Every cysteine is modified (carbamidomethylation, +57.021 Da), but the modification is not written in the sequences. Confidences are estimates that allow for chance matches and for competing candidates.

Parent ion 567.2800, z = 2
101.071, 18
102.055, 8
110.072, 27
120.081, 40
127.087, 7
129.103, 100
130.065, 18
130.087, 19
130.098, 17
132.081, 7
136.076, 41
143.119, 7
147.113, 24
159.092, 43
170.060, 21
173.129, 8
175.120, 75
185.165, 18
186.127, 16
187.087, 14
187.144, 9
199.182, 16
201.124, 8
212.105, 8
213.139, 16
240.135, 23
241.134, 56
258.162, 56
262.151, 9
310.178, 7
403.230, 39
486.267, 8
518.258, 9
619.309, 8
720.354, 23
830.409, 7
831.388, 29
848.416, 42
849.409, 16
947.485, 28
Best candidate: WVQTTDLDR
P(correct): 90%
Lower-ranked matches: n/a
Formula: C49H76N14O17
Matched intensity: 40%
From protein: Leucine-rich repeat-containing protein 37B (LRRC37B, Q96QE4)
Neutral mass: 1132.545 Da
Residues whose order the peaks leave open: L7-D8
Interpreted peaks:
  101.071 Q immonium
  159.092 W immonium
  175.120 y1
  258.162 a2
  403.230 y3
  518.258 y4
  619.309 y5
  720.354 y6
  830.409 y7-H2O
  831.388 y7-NH3
  848.416 y7
  947.485 y8

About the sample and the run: Organism of origin: Homo sapiens. The sample: material: ejaculated spermatozoa. Enzyme used for proteolysis: trypsin. Note that fragmentation was by HCD.